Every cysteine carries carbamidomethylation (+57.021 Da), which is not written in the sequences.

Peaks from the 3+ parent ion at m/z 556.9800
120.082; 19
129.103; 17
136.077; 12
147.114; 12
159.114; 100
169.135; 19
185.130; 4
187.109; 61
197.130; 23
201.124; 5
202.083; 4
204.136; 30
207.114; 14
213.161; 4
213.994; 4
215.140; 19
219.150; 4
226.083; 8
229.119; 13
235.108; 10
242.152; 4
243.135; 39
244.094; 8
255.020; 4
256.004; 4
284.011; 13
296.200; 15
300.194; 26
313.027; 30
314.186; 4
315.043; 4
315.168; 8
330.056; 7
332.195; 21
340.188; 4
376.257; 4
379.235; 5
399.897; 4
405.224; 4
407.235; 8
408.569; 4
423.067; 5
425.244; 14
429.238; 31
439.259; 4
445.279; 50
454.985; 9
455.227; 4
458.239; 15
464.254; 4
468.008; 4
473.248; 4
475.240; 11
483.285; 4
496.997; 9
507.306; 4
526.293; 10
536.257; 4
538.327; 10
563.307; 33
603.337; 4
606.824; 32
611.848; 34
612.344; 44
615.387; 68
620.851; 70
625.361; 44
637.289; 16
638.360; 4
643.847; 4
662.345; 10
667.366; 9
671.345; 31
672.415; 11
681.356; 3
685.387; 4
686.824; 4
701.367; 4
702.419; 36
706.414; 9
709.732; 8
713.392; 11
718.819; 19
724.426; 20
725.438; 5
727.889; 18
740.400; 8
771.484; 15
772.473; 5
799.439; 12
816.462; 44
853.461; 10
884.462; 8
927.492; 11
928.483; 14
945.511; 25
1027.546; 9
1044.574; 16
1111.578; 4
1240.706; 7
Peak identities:
ion	m/z
y1 +K	147.114
y2 +G	204.136
y3 +Q	332.195
y4 +L	445.279
y6 +GI	615.387
y7 +S	702.419
y8 +N	816.462
y9 +E	945.511
y10 +V	1044.574
y12 +PV	1240.706
y12 2+	620.851
b2 +SV	187.109
b3 +I	300.194
b4 +E	429.238
b5 +P	526.293
b6 +V	625.361
b7 +V	724.426
b11	1111.578
y1-H2O	129.103
y3-H2O	314.186
y3-NH3	315.168
y7-NH3	685.387
y8-NH3	799.439
y9-H2O	927.492
y9-NH3	928.483
y9-H2O 2+	464.254
y10-NH3	1027.546
y12-H2O 2+	611.848
y12-NH3 2+	612.344
b7-H2O	706.414
a2	159.114
internal PV-CO	169.135
internal PV	197.130
internal VE-CO	201.124
internal NS	202.083
internal VI	213.161
internal IE-CO	215.140
internal EN-H2O	226.083
internal VE	229.119
internal LQ	242.152
internal IE	243.135
internal EN	244.094
internal PVV	296.200
internal IEP	340.188
internal EPVV	425.244
internal VIEP	439.259
Top candidate: SVIEPVVENSGILQGK
Certainty: confident, 99%
Also possible: none
Calculated mass: 1667.9094 Da | Precursor error: +5.2 ppm | Share of listed intensity explained: 67% | Organism: Homo sapiens

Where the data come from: The specimen is from Homo sapiens. Fragmentation = HCD.